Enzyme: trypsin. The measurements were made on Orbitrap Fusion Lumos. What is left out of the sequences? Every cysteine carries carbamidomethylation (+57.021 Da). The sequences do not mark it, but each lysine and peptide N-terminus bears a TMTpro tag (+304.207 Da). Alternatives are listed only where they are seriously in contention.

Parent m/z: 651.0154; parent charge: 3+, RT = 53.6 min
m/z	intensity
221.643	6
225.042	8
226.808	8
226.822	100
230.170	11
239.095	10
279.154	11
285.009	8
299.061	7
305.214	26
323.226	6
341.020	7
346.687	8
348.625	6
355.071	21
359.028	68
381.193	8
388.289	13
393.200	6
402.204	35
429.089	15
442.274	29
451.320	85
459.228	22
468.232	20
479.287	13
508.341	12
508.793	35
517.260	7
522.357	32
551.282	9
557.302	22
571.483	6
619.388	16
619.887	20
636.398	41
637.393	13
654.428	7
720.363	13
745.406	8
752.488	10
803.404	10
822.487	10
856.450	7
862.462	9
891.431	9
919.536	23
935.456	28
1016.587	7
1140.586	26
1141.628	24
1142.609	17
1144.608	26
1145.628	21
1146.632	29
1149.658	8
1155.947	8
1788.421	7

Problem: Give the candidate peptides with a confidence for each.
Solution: HDYTNPPWNAK
Confidence: 0.99
Alternatives: nothing close

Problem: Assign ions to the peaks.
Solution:
- y1, 451.320
- y2, 522.357
- y3, 636.398
- y4, 822.487
- y5, 919.536
- y6, 1016.587
- y6++, 508.793
- b1, 442.274
- b1++, 221.643
- b2, 557.302
- b2++, 279.154
- b3, 720.363
- b5, 935.456
- b5++, 468.232
- b4-H2O, 803.404
- b4-H2O++, 402.204
- b5-H2O++, 459.228
- int PPW, 381.193
- whole tag, 305.214

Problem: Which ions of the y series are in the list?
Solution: y1, y2, y3, y4, y5 and y6.

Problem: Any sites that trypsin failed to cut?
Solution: Zero missed sites.

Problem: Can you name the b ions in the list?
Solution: b1, b2, b3 and b5.